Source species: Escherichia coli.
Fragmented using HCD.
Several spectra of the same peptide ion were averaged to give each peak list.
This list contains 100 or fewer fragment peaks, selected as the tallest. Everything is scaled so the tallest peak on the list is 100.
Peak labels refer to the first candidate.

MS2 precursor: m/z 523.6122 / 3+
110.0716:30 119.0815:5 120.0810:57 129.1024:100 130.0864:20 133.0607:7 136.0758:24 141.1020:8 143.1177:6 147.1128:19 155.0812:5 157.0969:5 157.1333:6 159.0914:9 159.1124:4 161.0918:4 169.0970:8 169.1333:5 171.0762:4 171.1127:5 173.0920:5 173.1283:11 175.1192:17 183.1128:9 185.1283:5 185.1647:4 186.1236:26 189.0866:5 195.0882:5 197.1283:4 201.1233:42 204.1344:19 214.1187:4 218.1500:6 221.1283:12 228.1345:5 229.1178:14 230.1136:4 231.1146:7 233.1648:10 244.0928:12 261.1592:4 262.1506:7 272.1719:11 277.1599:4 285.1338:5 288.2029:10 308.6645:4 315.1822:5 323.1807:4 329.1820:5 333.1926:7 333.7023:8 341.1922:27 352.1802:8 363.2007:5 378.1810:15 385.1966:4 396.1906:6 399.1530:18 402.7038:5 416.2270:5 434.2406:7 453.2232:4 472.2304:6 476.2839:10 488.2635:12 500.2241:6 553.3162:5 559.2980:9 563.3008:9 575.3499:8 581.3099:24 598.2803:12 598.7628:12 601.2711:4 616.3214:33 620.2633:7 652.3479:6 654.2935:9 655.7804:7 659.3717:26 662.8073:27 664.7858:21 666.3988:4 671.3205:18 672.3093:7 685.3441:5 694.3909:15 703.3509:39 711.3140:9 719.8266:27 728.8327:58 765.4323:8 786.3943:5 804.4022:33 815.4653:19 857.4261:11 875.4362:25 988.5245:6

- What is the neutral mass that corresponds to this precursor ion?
  The m/z less the proton mass (1.00728), all multiplied by 3, is 1567.815 Da.

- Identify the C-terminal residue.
  Residue: lysine (K).

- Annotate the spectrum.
  imm. H 110.0716
imm. F 120.0810
y1-H2O 129.1024
y1-NH3 130.0864
y1 147.1128
b2-NH3 169.0970
b2 186.1236
y2 204.1344
y6^2 308.6645
b3-H2O 315.1822
y3-H2O 323.1807
b3 333.1926
y3 341.1922
y7^2 352.1802
int(FTF-H2O) 378.1810
int(FTF) 396.1906
y8^2 402.7038
b4-H2O 416.2270
b4 434.2406
y4 488.2635
a5 553.3162
y5 559.2980
b5-H2O 563.3008
b5 581.3099
y6 616.3214
a6 666.3988
y7-H2O 685.3441
b6 694.3909
y7 703.3509
b7 765.4323
y8-H2O 786.3943
y8 804.4022
y9-H2O 857.4261
y9 875.4362
y10 988.5245

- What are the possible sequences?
  GKFTFIATSGAFHGK
Chance of being right: 99%

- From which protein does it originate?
  Putrescine aminotransferase (patA, P42588), residues 169 to 183.